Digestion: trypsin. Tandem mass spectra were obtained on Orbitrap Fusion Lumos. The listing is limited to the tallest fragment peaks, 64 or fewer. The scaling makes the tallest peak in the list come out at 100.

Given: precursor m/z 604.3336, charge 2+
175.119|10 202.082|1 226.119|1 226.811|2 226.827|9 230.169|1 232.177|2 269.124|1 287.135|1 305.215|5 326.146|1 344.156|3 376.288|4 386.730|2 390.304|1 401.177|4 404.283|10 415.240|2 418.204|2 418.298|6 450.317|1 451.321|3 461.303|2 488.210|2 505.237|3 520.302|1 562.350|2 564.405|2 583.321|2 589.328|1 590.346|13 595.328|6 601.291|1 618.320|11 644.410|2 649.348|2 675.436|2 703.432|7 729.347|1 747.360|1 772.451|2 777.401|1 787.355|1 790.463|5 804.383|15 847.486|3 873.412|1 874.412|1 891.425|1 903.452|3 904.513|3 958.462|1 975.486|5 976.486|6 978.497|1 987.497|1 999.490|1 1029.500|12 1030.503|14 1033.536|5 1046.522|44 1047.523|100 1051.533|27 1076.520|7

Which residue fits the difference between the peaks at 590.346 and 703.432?
The match is leucine or isoleucine (L/I): gap 113.086, residue mass 113.084.

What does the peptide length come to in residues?
The peptide has 9 residues.

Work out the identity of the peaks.
175.119 is y1+ +R, 418.204 is y4+ +GGE, 505.237 is y5+ +S, 618.320 is y6+ +L, 747.360 is y7+ +E, 804.383 is y8+ +G, 404.283 is b1+ +(+304.21)-V, 461.303 is b2+ +G, 590.346 is b3+ +E, 703.432 is b4+ +L, 790.463 is b5+ +S, 847.486 is b6+ +G, 904.513 is b7+ +G, 287.135 is y2-NH3+, 344.156 is y3-NH3+, 401.177 is y4-NH3+, 488.210 is y5-NH3+, 601.291 is y6-NH3+, 729.347 is y7-H2O+, 787.355 is y8-NH3+, 772.451 is b5-H2O+, 376.288 is a1+, 562.350 is a3+, 675.436 is a4+, 595.328 is p-H2O++, 202.082 is int SGG, 305.215 is cleaved tag

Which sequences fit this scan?
(+304.21)-VGELSGGER
Est. probability: 99%

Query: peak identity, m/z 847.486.
At m/z 847.486: b6+, corresponding to the first 6 residues (VGELSG), charge 1+.

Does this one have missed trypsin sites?
No missed cleavages.

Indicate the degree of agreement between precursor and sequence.
Referenced to the computed m/z of 604.3337, the error is -0.2 ppm.